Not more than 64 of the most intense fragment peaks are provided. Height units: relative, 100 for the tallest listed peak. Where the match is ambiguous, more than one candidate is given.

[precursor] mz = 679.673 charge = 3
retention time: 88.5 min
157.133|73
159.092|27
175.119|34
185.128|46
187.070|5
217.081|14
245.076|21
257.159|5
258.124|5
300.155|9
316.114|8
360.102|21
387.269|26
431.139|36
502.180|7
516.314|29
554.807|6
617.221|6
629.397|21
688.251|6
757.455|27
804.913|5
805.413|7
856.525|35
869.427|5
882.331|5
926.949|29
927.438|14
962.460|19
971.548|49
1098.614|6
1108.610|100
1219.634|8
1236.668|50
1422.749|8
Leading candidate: IADEDAWQHDVQIELVR (confidence 99%)
Share of listed intensity explained: 94%
Precursor neutral mass: 2035.997 Da
Peak assignments: 157.13 [a2+] | 159.09 [Imm-W] | 175.12 [y1+] | 185.13 [b2+] | 187.07 [internal AD] | 217.08 [internal DE-CO] | 245.08 [internal DE] | 257.16 [y2-NH3+] | 258.12 [internal AW] | 300.16 [b3+] | 316.11 [internal ADE] | 360.10 [internal DED] | 387.27 [y3+] | 431.14 [internal ADED] | 516.31 [y4+] | 554.81 [y9++] | 629.40 [y5+] | 757.46 [y6+] | 804.91 [y13++] | 805.41 [y13++ 13C] | 856.53 [y7+] | 869.43 [y14++] | 926.95 [y15++] | 962.46 [y16++] | 971.55 [y8+] | 1108.61 [y9+] | 1219.63 [y10-NH3+] | 1236.67 [y10+] | 1422.75 [y11+]

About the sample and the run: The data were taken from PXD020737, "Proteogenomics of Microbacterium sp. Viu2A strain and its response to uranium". Sample source (organism): Microbacterium sp. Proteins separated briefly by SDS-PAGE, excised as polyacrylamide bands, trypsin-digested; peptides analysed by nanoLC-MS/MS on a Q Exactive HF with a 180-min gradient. Recorded for this sample: strain: Viu2A. Digestion: trypsin. Spectra were acquired on Q Exactive HF.